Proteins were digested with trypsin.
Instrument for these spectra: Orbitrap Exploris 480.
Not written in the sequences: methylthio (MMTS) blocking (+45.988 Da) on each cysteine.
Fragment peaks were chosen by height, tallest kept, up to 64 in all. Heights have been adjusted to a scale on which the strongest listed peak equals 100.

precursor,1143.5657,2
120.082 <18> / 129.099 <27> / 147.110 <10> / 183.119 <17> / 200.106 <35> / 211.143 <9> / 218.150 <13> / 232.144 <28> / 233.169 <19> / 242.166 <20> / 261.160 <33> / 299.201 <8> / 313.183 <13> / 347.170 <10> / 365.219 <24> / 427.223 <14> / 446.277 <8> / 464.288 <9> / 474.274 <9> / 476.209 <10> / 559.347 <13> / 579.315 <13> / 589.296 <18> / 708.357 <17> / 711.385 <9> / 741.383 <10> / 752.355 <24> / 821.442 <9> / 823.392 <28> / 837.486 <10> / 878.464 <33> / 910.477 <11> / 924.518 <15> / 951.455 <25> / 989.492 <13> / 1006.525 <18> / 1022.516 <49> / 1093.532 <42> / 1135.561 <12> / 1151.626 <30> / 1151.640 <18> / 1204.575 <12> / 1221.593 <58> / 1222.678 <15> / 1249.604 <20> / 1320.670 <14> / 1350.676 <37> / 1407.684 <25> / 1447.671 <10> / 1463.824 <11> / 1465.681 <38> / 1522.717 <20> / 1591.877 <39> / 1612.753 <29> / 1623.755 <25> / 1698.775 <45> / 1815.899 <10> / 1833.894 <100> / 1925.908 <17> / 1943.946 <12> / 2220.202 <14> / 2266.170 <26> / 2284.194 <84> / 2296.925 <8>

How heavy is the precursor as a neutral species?
Computed: 2285.117 Da. Method: (m/z − 1.00728) × 2.

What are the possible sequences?
LFVGGLSFDTNEQGLEDVFAK
How sure: very high, 99%

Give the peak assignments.
b14 at 1465.681, b2 at 261.160, y8 at 878.464, y14 at 1612.753, y3 at 365.219, y11 at 1249.604, a2 at 233.169, immonium F at 120.082, y9 at 1006.525, y6 at 708.357, y5 at 579.315, y9-NH3 at 989.492, y2 at 218.150, y10 at 1135.561, y1 at 147.110, b14-H2O at 1447.671, b5 at 474.274, y4 at 464.288, y4-H2O at 446.277

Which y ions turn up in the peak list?
y1, y2, y3, y4, y5, y6, y8, y9, y10, y11 and y14.